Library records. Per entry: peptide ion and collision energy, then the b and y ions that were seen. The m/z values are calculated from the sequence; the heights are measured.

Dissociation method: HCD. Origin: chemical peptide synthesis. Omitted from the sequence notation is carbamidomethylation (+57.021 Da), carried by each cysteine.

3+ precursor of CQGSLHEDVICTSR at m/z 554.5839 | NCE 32
175.119 48 y_1
289.096 31 b_2
342.150 4 b_6²⁺
363.199 18 y_3
368.195 12 y_6²⁺
433.150 3 b_4
464.185 47 b_8²⁺
490.229 26 y_8²⁺
513.719 8 b_9²⁺
523.229 92 y_4
558.759 36 y_9²⁺
636.313 100 y_5
658.817 18 y_11²⁺
683.293 4 b_6
687.328 50 y_12²⁺
735.382 34 y_6
850.409 44 y_7
927.362 3 b_8
979.451 50 y_8
1026.431 1 b_9
1116.510 17 y_9

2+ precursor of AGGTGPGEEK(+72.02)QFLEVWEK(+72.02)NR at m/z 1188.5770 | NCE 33
129.066 3 b_2
175.119 23 y_1
186.087 4 b_3
289.162 21 y_2
344.156 4 b_5
489.278 49 y_3
498.231 4 b_7
618.321 48 y_4
627.273 5 b_8
756.316 4 b_9
804.400 100 y_5
903.468 67 y_6
956.432 10 b_10
1017.002 18 y_15²⁺
1032.511 70 y_7
1045.513 6 y_16²⁺
1145.595 65 y_8
1292.663 84 y_9
1344.643 4 b_13
1420.722 66 y_10
1620.838 37 y_11
1749.881 27 y_12
1878.923 6 y_13

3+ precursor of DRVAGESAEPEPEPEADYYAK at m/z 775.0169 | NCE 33
147.113 8 y_1
218.150 5 y_2
381.213 5 y_3
442.241 2 b_4
478.722 26 y_8²⁺
544.277 8 y_4
591.769 17 y_10²⁺
628.305 6 b_6
659.304 5 y_5
704.817 4 y_12²⁺
715.337 10 b_7
730.341 10 y_6
786.374 25 b_8
797.355 3 b_15²⁺
859.383 6 y_7
915.417 100 b_9
956.436 74 y_8
1085.479 5 y_9
1141.512 43 b_11
1182.531 52 y_10
1367.607 6 b_13
1408.627 10 y_12

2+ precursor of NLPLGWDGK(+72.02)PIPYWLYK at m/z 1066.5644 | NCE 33
147.113 15 y_1
228.134 15 b_2
310.176 26 y_2
325.187 22 b_3
423.260 15 y_3
495.293 4 b_5
609.340 26 y_4
772.403 5 y_5
869.456 100 y_6
953.001 8 y_15²⁺
982.540 3 y_7
1053.536 5 b_9
1079.592 80 y_8
1279.708 6 y_9
1336.730 19 y_10
1451.757 16 y_11
1637.836 3 y_12
1694.858 14 y_13

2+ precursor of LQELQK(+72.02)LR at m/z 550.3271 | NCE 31
175.119 46 y_1
242.150 36 b_2
288.203 25 y_2
308.692 3 y_4²⁺
365.235 2 y_5²⁺
371.193 9 b_3
406.729 1 b_6²⁺
484.277 2 b_4
488.319 8 y_3
616.378 26 y_4
729.462 24 y_5
858.504 100 y_6
986.563 4 y_7

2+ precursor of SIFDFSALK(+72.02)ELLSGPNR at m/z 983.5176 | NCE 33
175.119 100 y_1
201.123 86 b_2
289.162 49 y_2
443.243 37 y_8²⁺
463.219 40 b_4
530.268 59 y_5
610.287 20 b_5
643.352 24 y_6
697.319 27 b_6
756.436 17 y_7
881.440 50 b_8
885.479 44 y_8
1085.595 54 y_9
1198.679 39 y_10
1269.716 31 y_11
1356.748 43 y_12

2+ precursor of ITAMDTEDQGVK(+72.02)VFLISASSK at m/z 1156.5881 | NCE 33
147.113 29 y_1
215.139 10 b_2
234.145 22 y_2
286.176 20 b_3
321.177 28 y_3
392.214 23 y_4
479.246 100 y_5
532.244 11 b_5
592.330 42 y_6
705.414 33 y_7
852.483 77 y_8
951.551 24 y_9
1151.667 54 y_10
1307.757 51 y_12
1435.816 15 y_13
1550.842 24 y_14

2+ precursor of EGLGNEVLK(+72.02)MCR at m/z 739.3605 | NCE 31
175.119 100 y_1
187.071 26 b_2
300.155 10 b_3
357.177 7 b_4
600.262 4 b_6
646.328 3 y_10²⁺
699.331 14 b_7
1178.566 18 y_9